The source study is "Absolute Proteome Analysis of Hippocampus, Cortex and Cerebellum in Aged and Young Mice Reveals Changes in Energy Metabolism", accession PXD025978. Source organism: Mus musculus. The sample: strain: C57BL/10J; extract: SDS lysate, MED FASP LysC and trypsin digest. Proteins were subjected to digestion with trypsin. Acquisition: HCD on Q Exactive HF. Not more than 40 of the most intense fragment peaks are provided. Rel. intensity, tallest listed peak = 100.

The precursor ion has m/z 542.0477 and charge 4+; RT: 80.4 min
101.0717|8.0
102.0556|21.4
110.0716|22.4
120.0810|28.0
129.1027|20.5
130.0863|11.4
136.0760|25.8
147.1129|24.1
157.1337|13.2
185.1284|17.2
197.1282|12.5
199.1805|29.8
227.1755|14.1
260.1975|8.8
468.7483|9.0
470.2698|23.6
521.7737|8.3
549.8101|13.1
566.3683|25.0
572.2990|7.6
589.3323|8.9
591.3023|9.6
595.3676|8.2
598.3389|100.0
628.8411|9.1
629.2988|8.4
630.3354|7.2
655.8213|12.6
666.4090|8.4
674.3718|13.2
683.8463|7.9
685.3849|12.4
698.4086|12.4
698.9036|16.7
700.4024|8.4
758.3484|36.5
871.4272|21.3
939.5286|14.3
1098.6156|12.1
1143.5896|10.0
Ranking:
- GHFSSLELVPPSTLTTTHLK - high
Modifications: none
Molecular formula: C98H157N25O30
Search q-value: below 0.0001
Protein match: Microtubule-actin cross-linking factor 1, isoforms 1/2/3/4 (Macf1, Q9QXZ0)
Explained peaks:
mz,ion
102.06,E immonium
110.07,H immonium
120.08,F immonium
129.10,y1-H2O
130.09,y1-NH3
147.11,y1
197.13,int. VP
260.20,y2
549.81,y10 2+
589.33,y11-H2O 2+
598.34,y11 2+
629.30,b6
700.40,y6
758.35,b7
871.43,b8
1098.62,y10